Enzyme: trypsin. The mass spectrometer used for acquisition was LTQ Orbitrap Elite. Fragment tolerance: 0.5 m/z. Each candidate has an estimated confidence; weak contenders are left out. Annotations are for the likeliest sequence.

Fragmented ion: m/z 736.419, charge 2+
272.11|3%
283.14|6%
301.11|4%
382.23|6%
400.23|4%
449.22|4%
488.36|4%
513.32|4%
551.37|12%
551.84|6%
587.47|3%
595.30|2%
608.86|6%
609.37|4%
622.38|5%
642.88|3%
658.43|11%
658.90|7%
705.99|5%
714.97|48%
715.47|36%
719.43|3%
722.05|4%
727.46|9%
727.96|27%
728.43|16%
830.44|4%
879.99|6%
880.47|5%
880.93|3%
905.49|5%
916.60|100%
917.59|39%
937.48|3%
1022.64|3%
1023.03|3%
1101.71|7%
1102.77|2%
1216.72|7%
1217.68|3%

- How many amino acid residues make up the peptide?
  13 residues long.

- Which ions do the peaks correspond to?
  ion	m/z
y4	488.36
y5	587.47
y8	916.60
y10	1101.71
y10^2	551.37
y11	1216.72
y11^2	608.86
y12^2	658.43
a4	400.23
p-18^2	727.46
y8+i	917.59
y10+i	1102.77
y11+i	1217.68

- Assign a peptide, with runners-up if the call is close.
  (+43.01)-IVDGKPTMVTLVR, probability 90%

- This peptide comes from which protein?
  TetH (tetH, A4ZV25), residues 357 to 369.

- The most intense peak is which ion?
  Assignment for m/z 916.60: y8, i.e. the last 8 residues (PTMVTLVR), charge 1+.

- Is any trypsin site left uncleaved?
  There are none.